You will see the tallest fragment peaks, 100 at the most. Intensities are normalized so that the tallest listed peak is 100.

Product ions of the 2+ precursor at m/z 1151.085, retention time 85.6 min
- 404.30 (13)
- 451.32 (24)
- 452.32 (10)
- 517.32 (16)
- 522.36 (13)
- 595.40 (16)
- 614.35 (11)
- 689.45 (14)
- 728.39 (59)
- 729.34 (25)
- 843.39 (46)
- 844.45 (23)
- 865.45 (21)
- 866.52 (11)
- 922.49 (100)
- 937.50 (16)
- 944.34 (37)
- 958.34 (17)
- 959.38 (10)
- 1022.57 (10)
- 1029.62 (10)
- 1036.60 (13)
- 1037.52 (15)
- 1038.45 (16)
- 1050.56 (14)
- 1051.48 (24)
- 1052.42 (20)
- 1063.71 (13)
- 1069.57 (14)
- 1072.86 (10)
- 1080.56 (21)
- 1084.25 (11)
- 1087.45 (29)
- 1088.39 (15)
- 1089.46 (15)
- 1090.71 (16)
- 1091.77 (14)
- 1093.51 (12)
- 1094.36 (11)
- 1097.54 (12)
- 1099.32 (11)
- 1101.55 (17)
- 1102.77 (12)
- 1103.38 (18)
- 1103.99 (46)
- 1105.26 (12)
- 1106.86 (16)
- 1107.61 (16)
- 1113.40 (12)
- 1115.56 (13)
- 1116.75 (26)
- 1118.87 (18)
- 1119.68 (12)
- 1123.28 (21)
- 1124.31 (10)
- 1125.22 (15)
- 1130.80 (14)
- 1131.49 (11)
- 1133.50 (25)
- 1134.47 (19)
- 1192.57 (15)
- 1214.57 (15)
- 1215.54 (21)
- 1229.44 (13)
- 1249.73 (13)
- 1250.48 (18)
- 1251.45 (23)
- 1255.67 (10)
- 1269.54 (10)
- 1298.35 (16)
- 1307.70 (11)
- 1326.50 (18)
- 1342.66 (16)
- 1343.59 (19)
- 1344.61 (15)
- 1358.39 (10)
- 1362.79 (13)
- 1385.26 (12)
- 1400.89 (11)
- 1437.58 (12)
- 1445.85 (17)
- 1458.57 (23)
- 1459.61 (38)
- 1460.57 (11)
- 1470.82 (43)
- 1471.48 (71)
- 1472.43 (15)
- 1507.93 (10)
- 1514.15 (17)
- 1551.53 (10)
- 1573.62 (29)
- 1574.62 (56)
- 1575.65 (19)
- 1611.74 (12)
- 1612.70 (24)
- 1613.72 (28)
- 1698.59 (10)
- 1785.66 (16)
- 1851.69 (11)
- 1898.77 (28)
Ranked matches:
1. [TMTpro]-VLSFNWYEDN[Deamidated]NYK[TMTpro], 0.95
Modified residues: a TMTpro tag on the N-terminus, deamidation on N10 and a TMTpro tag on K13
Theoretical neutral mass: 2300.1610 Da
Explained intensity: 26%
Backbone bonds with an ion: 10 of 12
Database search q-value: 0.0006
From protein: Retinal-specific phospholipid-transporting ATPase ABCA4 (ABCA4, P78363)
Protein positions: 334-346
Order not shown by the fragments: S3-N5
Fragment ions:
- b1, 404.30
- y1, 451.32
- y1 isotope, 452.32
- b2, 517.32
- y2, 614.35
- y3, 728.39
- y3 isotope, 729.34
- y4, 843.39
- y4 isotope, 844.45
- b5, 865.45
- b5 isotope, 866.52
- y5, 958.34
- y5 isotope, 959.38
- b6, 1051.48
- b6 isotope, 1052.42
- y6, 1087.45
- y6 isotope, 1088.39
- b7, 1214.57
- y7, 1250.48
- b8, 1343.59
- b8 isotope, 1344.61
- b9, 1458.57
- b10, 1573.62

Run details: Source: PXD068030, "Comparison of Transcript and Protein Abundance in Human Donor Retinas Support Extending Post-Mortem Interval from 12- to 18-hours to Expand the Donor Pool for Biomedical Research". Origin (species): Homo sapiens. Sample details: material: retina (macular punch inferior to fovea); mixed in multiplex: post-mortem interval 12 h and 18 h, 7 donors; fraction: high pH fraction 31% acetonitrile. Digestion protease: trypsin. Fragmentation: CID; instrument: Orbitrap Eclipse. MS2 resolution: low (0.5 m/z tolerance).